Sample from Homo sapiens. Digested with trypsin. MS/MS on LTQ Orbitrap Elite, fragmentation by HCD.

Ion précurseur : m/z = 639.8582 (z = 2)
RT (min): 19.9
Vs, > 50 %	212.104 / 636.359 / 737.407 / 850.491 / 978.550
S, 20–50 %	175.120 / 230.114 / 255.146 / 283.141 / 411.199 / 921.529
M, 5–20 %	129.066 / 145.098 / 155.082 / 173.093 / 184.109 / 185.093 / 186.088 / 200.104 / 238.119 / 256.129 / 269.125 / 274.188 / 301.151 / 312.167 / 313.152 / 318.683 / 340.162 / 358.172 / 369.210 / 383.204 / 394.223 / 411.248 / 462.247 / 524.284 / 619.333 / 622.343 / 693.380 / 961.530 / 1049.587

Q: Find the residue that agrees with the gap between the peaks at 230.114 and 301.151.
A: The spacing of 71.037 matches alanine (A), whose residue mass is 71.037.

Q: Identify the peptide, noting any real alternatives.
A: AGTAGALTPQHVR (prob. 0.90)

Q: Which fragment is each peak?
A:
* 129.066 = b2
* 145.098 = internal TA-CO
* 155.082 = internal TA-H2O
* 173.093 = internal TA
* 175.120 = y1
* 200.104 = internal AGA
* 212.104 = b3-H2O
* 230.114 = b3
* 274.188 = y2
* 283.141 = b4-H2O
* 301.151 = b4
* 340.162 = b5-H2O
* 358.172 = b5
* 369.210 = y6^2
* 394.223 = y3-NH3
* 411.199 = b6-H2O
* 411.248 = y3
* 462.247 = internal PQHV
* 524.284 = b7-H2O
* 619.333 = y5-NH3
* 636.359 = y5
* 737.407 = y6
* 850.491 = y7
* 921.529 = y8
* 961.530 = y9-NH3
* 978.550 = y9
* 1049.587 = y10

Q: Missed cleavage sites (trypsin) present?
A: None.

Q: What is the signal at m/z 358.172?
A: It is b5 at m/z 358.172: the first 5 residues (AGTAG), charge 1+.

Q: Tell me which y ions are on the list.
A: y1, y2, y3, y5, y6, y7, y8, y9 and y10.